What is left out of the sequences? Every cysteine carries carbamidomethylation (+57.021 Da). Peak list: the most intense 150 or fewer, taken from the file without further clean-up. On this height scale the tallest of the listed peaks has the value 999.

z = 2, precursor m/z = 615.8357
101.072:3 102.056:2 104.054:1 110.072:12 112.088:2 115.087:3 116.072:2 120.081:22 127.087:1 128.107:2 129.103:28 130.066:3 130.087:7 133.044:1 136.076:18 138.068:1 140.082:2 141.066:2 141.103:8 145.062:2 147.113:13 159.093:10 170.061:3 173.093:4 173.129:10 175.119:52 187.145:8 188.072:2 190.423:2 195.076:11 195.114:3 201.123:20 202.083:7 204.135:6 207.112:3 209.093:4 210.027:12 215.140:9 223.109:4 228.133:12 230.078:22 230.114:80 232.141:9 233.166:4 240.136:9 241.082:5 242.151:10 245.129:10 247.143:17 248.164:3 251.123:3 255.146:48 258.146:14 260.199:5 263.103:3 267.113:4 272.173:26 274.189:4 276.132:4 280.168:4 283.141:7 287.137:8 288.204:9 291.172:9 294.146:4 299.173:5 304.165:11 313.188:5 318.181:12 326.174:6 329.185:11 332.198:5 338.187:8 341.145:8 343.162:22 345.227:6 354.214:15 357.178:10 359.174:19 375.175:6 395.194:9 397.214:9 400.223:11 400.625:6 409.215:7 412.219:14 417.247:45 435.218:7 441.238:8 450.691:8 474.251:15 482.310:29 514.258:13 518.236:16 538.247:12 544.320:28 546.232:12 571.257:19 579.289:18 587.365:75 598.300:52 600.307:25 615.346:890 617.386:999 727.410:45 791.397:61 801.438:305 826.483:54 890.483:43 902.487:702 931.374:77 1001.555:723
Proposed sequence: TQVTWAQALGR [near certain]
PTMs: none; Molecular formula: C54H87N17O16; Mass error: +4.2 ppm; Bonds covered: 7 of 10; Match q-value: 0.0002; Precursor neutral mass: 1229.657 Da; Residues whose order the peaks leave open: T1-Q2, W5-A6, Q7-A8
Ions assigned:
1001.555 y9
902.487 y8
801.438 y7
230.114 b2
175.119 y1
598.300 b5-H2O
544.320 y5
201.123 int(VT)
359.174 int(TWA)
412.219 b4-H2O
228.133 int(QV)
329.185 b3
242.151 int(ALG)
159.093 W immonium
173.129 int(VT-CO)
232.141 y2
345.227 y3
313.188 int(QAL)
101.072 Q immonium
112.088 R-NH3 immonium

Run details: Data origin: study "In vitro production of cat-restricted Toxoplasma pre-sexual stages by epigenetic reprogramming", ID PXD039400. The study covers Homo sapiens and Toxoplasma gondii RH. Recorded for this sample: strain: RH AP2XII-1 mAID / AP2XI-2 mAID; material: infected human foreskin fibroblast cells; genotype: AP2XII-1 and AP2XI-2 conditional double knockdown (auxin-inducible degron); treatment: indole-3-acetic acid (AP2 depletion); time: 48 h; medium: DMEM with 10% fetal bovine serum. The proteins had been digested by trypsin. Which instrument? Q Exactive HF.